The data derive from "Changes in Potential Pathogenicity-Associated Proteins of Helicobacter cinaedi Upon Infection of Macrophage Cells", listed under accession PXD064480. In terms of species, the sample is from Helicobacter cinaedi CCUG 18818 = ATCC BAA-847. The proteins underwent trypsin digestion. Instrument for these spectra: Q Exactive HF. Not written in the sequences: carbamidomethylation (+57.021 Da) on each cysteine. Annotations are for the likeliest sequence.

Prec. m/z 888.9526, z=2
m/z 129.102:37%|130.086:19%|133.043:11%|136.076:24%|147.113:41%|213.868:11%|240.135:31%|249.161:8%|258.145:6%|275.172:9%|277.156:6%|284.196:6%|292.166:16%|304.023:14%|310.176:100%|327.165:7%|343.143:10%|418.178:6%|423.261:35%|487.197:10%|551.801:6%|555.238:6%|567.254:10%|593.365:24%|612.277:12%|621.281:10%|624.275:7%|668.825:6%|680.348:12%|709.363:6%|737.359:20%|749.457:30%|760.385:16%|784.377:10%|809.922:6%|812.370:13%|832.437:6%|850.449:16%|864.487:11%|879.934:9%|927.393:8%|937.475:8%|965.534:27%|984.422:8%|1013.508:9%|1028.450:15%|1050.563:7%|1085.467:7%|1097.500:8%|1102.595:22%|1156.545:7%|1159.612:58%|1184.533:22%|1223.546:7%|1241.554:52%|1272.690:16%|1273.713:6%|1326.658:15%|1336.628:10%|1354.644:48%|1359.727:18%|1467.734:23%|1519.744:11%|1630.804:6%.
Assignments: 147.11: y(1)+ +K, 310.18: y(2)+ +Y, 423.26: y(3)+ +I, 593.37: y(5)+ +GI, 749.46: y(7)+ +GV, 864.49: y(8)+ +D, 965.53: y(9)+ +T, 1102.60: y(10)+ +H, 551.80: y(10)++, 1159.61: y(11)+ +G, 1272.69: y(12)+ +I, 1359.73: y(13)+ +S, 1519.74: y(14)+ +C, 760.39: y(14)++, 809.92: y(15)++ +V, 258.15: b(3)+ +GTV, 418.18: b(4)+ +C, 812.37: b(8)+, 1028.45: b(10)+ +TD, 1085.47: b(11)+ +G, 1184.53: b(12)+ +V, 1241.55: b(13)+ +G, 621.28: b(13)++, 1354.64: b(14)+ +I, 1467.73: b(15)+ +I, 1630.80: b(16)+ +Y, 129.10: y(1)-H2O+, 130.09: y(1)-NH3+, 292.17: y(2)-H2O+, 240.14: b(3)-H2O+, 487.20: b(5)-H2O+, 1223.55: b(13)-H2O+, 612.28: b(13)-H2O++, 1336.63: b(14)-H2O+, 668.83: b(14)-H2O++, 784.38: a(8)+, 1156.55: a(12)+, 879.93: prec-H2O++, 249.16: internal IY-CO, 277.16: internal IY, 284.20: internal GII, 133.04: imm. C(cam), 136.08: imm. Y
Peptide: GTVCSIGHTDGVGIIYK
Confidence in the match: very strong
Other possibilities: -
Chemical formula: C77H125N21O25S | Monoisotopic mass: 1775.8876 Da | Error: +1.7 ppm | Bonds covered: 15 of 16 | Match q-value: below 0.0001 | Order not shown by the fragments: G1-T2